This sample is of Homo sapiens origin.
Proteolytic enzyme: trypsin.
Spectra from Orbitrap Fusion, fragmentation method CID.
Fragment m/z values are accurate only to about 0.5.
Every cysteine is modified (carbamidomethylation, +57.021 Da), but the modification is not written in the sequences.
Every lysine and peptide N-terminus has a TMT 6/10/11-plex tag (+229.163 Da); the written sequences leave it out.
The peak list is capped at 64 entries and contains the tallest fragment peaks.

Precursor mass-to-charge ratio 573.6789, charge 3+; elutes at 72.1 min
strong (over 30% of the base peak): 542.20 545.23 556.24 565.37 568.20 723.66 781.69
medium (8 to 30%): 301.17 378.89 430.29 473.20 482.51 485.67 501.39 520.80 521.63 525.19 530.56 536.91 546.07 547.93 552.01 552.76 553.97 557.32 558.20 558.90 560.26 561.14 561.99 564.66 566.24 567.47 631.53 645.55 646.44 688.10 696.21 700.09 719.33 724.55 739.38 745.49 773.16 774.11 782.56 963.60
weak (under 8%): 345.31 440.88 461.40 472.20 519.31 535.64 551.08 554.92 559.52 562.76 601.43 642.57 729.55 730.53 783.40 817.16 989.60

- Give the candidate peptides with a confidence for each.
    AEAVRPHSALLAVR (prob. 0.99)

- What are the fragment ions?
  [(345.31, "y(3) +AVR"), (642.57, "y(6) +ALL"), (729.55, "y(7) +S"), (963.60, "y(9) +PH"), (482.51, "y(9)++"), (560.26, "y(10)++ +R"), (645.55, "y(12)++ +AV"), (301.17, "b(1) +A"), (430.29, "b(2) +E"), (501.39, "b(3) +A"), (378.89, "b(5)++ +VR"), (631.53, "b(10)++"), (688.10, "b(11)++ +L"), (723.66, "b(12)++ +A"), (773.16, "b(13)++ +V"), (739.38, "b(5)-NH3"), (473.20, "a(3) or y(9)-H2O++")]

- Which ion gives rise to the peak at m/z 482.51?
  m/z 482.51 is due to y(9)++, that is, the last 9 residues (PHSALLAVR), charge 2+.